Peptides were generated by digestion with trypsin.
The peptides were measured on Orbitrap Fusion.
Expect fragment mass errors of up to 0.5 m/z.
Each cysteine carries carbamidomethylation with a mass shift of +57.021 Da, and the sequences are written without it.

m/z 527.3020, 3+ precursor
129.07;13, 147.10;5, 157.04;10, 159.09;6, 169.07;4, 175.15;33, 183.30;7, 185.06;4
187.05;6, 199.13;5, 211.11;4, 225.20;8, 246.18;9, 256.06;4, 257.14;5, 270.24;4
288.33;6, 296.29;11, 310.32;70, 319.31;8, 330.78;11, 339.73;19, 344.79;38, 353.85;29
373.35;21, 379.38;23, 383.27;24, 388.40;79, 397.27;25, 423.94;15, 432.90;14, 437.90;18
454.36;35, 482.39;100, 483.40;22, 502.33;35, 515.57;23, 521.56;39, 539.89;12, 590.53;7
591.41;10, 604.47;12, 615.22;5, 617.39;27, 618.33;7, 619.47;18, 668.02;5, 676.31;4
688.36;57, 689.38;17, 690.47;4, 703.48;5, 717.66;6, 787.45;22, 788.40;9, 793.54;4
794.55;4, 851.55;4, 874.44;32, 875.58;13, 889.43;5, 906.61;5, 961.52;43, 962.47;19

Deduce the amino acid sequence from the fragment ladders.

Precursor at m/z 527.3020 and 3+, hence neutral mass 1578.884 Da.

The y ladder begins at 19.018 (water plus a proton) and is read from the C-terminus:
y1 175.15: +156.13 = R
y3 373.35: +198.20 = a gap that could be P + T, or V + V
y4 502.33: +128.98 = E
y5 617.39: +115.06 = D
y6 688.36: +70.97 = A
y7 787.45: +99.09 = V
y8 874.44: +86.99 = S
y9 961.52: +87.08 = S
Interval from the last y ion to the full peptide (MH+): 618.37 = an unresolved gap

b ions read from the N-terminal end; the starting point is a proton (1.007):
b2 270.24: +269.23 = a gap that could be L/I + R
b3 383.27: +113.03 = L/I
b5 619.47: +236.20 = a gap that could be H + V
b7 793.54: +174.07 = possibly S + S

The steps fix <gap 269.23>L<gap 236.20>SSVADE<gap 198.20>R, where a mass stands for residues that they leave open. Leu and Ile weigh the same, so both are written L.

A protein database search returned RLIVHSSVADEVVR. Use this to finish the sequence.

269.23: RL, 269.185 by calculation
236.20: VH, 236.127 by calculation
198.20: VV, 198.137 by calculation
Calculated mass 1578.884 Da; observed 1578.884 Da.

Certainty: 0.99
Identified fragments: 129.07 (a1+) | 157.04 (y1-H2O+) | 175.15 (y1+) | 257.14 (y2-NH3+) | 270.24 (b2+) | 310.32 (b5++) | 353.85 (b6++) | 373.35 (y3+) | 383.27 (b3+) | 388.40 (b7-H2O++) | 397.27 (b7++) | 454.36 (a4+) | 482.39 (b4+ or b9++) | 502.33 (y4+) | 521.56 (prec-H2O+++) | 539.89 (b10++) | 591.41 (a5+) | 604.47 (b11++) | 617.39 (y5+) | 618.33 (y5+ iso1) | 619.47 (b5+) | 688.36 (y6+) | 689.38 (y6+ iso1) | 787.45 (y7+) | 788.40 (y7+ iso1) | 793.54 (b7+) | 874.44 (y8+) | 875.58 (y8+ iso1) | 961.52 (y9+) | 962.47 (y9+ iso1)